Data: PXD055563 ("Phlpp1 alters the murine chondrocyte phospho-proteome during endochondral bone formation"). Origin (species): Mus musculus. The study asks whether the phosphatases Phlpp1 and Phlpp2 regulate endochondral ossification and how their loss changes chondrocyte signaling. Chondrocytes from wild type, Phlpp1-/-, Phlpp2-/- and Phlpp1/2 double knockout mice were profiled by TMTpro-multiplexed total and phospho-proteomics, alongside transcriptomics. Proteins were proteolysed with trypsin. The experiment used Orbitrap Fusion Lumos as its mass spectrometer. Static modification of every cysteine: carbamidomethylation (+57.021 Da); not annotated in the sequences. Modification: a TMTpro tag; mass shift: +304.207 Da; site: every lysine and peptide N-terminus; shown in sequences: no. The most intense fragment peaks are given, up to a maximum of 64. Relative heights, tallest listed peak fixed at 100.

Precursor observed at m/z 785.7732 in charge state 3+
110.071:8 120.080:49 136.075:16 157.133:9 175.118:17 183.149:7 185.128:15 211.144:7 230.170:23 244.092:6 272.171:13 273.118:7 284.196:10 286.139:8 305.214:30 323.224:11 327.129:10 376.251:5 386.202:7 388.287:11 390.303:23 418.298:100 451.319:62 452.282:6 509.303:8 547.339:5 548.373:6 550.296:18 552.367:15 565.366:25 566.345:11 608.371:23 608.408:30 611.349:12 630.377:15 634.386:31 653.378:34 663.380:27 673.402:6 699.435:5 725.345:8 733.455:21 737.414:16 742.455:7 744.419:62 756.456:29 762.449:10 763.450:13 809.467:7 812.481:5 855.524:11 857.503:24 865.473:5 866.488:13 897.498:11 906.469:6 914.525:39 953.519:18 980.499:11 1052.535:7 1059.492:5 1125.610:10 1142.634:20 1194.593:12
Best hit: IPDNLGLDFISGGVSDK
Reliability: near certain
Other candidates: none found
Modified residues: only the fixed ones
Calculated monoisotopic mass: 2354.2979 Da
Mass error: -0.0 ppm
Matched intensity: 50%
Bond coverage: 12 of 16
Protein match: Histone-lysine N-methyltransferase, H3 lysine-36 specific (Nsd1, O88491)
Position in protein: 426-442
Taxon: Mus musculus
Order taken from the database: P2-D3, L7-D8, F9-I10, G13-V14
Annotation: y1 (451.319); y2 (566.345); y3 (653.378); y5 (809.467); y6 (866.488); y7 (953.519); b1 (418.298); b3 (630.377); b4 (744.419); b5 (857.503); b6 (914.525); b8 (1142.634); b6-NH3 (897.498); b8-NH3 (1125.610); a1 (390.303); internal LGL (284.196); internal GLD (286.139); internal PDN (327.129); imm. F (120.080); cleaved tag (305.214)